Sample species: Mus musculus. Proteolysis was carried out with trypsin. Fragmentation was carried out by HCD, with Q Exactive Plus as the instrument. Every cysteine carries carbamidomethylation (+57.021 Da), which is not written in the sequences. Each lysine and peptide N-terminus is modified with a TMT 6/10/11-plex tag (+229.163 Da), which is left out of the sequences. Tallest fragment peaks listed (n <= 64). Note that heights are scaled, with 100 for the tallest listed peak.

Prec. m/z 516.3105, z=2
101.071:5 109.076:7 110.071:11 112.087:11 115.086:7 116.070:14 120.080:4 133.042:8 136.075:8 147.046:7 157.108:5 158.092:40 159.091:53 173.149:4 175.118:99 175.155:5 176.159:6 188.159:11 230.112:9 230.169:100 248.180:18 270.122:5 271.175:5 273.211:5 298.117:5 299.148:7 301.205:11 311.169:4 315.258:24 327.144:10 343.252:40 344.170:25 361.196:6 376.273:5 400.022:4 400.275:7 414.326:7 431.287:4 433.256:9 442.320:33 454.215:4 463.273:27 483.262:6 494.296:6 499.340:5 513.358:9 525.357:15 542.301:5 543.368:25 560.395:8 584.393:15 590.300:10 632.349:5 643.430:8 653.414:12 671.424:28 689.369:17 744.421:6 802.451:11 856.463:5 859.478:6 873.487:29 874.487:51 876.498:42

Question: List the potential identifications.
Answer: AVLACLR (highly likely, 90%)

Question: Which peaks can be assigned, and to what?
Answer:
- 112.09: imm(R-NH3)
- 133.04: imm(C(cam))
- 157.11: y1-H2O
- 158.09: y1-NH3
- 175.12: y1
- 230.17: tag ion
- 271.18: y2-NH3
- 273.21: a1
- 301.21: b1
- 400.28: b2
- 513.36: b3
- 584.39: b4
- 632.35: y5
- 744.42: b5

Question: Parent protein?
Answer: HEAT repeat-containing protein 5A (Heatr5a, Q5PRF0), residues 1086 to 1092.

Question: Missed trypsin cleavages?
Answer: None present.

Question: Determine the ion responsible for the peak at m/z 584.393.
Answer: At m/z 584.393: b4, corresponding to the first 4 residues (AVLA), charge 1+.

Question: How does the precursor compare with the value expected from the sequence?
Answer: Expected m/z 516.3153; deviation -9.3 ppm.